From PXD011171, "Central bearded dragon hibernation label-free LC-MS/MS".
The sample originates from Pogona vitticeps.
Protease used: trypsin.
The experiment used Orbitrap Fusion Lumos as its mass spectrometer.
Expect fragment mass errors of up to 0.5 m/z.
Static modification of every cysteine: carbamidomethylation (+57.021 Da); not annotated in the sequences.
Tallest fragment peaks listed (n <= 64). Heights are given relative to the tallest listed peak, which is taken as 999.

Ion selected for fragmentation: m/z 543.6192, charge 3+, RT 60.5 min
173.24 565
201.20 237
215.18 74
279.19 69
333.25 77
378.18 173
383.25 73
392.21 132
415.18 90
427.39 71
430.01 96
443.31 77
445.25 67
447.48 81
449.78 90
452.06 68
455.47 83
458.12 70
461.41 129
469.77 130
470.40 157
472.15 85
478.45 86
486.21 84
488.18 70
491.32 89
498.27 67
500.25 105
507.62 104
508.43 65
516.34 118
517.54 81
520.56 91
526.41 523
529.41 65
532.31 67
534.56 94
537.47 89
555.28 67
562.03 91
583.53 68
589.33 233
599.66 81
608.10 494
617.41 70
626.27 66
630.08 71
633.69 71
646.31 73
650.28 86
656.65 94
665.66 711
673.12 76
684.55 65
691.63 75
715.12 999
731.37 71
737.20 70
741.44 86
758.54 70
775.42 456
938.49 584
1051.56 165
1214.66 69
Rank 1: SLVDYLYWQKASR - near certain, 99%
Mods: none
Chemical formula: C76H113N19O21
Calculated mass: 1627.8358 Da
Share of listed intensity explained: 60%
Fragment annotation: 715.12 [y11++], 665.66 [y10++], 938.49 [y7], 173.24 [a2], 526.41 [y8++], 608.10 [y9++], 775.42 [y6], 201.20 [b2], 589.33 [y5], 1051.56 [y8], 469.77 [y7++], 461.41 [y4 or y7-NH3++], 520.56 [b8++], 415.18 [b4], 333.25 [y3], 443.31 [y4-H2O], 1214.66 [y9], 684.55 [b11++]